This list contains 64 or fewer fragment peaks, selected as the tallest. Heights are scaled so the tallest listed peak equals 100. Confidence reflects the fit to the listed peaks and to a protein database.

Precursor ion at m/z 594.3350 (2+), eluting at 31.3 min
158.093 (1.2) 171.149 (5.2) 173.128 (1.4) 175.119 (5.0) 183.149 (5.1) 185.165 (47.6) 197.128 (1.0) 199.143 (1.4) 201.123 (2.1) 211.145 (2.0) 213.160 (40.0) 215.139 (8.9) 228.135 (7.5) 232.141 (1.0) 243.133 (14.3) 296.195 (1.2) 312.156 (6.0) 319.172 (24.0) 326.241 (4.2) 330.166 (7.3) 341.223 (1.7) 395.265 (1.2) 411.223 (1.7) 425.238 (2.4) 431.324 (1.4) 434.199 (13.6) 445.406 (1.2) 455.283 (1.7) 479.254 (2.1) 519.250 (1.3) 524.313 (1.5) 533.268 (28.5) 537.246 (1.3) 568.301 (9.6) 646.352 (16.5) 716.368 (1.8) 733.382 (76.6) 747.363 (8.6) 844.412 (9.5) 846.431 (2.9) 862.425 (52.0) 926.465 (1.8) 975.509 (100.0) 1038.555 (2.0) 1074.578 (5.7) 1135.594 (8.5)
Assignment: LVLESIVDSGR
Posterior probability: 0.99
Modifications: none
Mass error: -0.3 ppm
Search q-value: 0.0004
Observed mass: 1186.655 Da
Order taken from the database: none
Fragment ions: y1 = 175.119, y2 = 232.141, y3 = 319.172, y4 = 434.199, y5 = 533.268, y6 = 646.352, y7 = 733.382, y8 = 862.425, y9 = 975.509, y10 = 1074.578, b2 = 213.160, b3 = 326.241, b4 = 455.283, y1-17 = 158.093, y8-18 = 844.412, y9-18^2 = 479.254, a2 = 185.165, SI-28 internal = 173.128, SI internal = 201.123, LE-28 internal = 215.139, LE internal = 243.133, LES-18 internal = 312.156, LES internal = 330.166

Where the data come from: The analysed material came from Arabidopsis thaliana. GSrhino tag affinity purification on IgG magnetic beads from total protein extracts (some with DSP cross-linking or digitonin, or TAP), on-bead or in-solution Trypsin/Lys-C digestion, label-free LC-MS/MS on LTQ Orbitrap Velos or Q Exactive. Proteolytic enzyme: trypsin.